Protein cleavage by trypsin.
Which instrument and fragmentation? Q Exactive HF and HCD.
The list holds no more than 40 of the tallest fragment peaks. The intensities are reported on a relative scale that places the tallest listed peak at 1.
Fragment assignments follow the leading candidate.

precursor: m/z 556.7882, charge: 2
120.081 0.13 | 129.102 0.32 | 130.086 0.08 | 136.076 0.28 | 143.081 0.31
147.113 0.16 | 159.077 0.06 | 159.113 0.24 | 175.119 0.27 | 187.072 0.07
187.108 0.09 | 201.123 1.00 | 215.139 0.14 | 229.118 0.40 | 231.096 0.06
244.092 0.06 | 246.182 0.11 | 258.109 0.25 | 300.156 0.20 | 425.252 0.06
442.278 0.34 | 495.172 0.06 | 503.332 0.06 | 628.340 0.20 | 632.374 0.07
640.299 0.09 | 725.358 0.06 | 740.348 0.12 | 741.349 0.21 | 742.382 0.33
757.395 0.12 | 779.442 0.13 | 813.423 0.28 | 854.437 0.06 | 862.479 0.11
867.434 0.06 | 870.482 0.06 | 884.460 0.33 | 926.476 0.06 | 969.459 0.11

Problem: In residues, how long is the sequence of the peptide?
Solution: It contains 11 residues.

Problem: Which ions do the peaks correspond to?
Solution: 143.08 -> internal-AA, 159.08 -> internal-GE-CO, 175.12 -> y1, 187.07 -> internal-GE, 201.12 -> a2, 229.12 -> b2, 300.16 -> b3, 425.25 -> y4-NH3, 442.28 -> y4, 628.34 -> y6, 725.36 -> y7-NH3, 742.38 -> y7, 813.42 -> y8, 867.43 -> y9-NH3, 884.46 -> y9

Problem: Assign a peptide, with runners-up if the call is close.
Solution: DIAANGEPLGR, 99%